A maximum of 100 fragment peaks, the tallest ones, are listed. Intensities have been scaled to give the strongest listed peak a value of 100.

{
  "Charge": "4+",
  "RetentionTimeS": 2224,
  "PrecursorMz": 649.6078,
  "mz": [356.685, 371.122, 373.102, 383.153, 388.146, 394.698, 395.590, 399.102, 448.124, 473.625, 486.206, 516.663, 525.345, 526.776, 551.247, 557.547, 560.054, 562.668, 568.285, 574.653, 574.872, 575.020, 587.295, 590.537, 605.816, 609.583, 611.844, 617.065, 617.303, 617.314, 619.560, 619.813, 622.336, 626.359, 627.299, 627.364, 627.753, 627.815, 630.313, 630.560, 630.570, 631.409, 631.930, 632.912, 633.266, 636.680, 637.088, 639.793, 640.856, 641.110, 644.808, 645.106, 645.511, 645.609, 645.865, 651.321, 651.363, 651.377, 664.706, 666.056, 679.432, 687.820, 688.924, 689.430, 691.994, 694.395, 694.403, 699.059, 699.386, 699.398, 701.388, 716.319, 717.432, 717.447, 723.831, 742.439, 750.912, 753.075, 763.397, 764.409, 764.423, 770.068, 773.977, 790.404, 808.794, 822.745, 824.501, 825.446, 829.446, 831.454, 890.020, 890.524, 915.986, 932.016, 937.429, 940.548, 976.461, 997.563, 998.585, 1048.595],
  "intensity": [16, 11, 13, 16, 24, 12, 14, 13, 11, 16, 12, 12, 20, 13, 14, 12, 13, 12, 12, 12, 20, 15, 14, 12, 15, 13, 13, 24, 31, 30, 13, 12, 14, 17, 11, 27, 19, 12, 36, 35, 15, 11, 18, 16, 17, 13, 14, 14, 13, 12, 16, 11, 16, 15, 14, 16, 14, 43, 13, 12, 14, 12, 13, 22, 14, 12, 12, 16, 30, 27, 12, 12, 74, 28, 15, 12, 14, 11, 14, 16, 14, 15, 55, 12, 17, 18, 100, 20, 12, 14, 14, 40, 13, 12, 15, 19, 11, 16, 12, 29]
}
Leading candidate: NGDTITNTMTLGDIVYKRVSKRI 99%
Modified residues: none; Calculated monoisotopic mass: 2594.3850 Da; Precursor mass error: +6.6 ppm; Intensity explained: 28%; Taxon: Mus musculus; Measured neutral mass: 2594.402 Da; Order not fixed by the main ion series: N1-G2, D3-T4, V15-K21, R22-I23
Peak assignments: 824.50 = y14^2, 717.43 = y12^2, 773.98 = y13^2, 699.40 = y18^3 13C, 627.36 = y16^3, 388.15 = b4, 689.43 = y11^2 13C, 574.87 = y9^2, 940.55 = y16^2, 808.79 = y21^3, 997.56 = y17^2, 699.06 = y18^3, 770.07 = b21^3, 890.02 = y15^2, 688.92 = y11^2, 716.32 = b7, 645.11 = parent-H2O^4, 371.12 = b4-NH3, 631.41 = y10^2

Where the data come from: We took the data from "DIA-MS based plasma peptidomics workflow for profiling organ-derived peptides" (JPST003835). Source organism: Mus musculus. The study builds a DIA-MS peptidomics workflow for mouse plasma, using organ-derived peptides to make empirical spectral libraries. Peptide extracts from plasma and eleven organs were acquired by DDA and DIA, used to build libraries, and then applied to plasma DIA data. Recorded for this sample: material: liver; extract: endogenous peptide extract. Measurement was carried out with no protease digestion. Note that the instrument was timsTOF HT.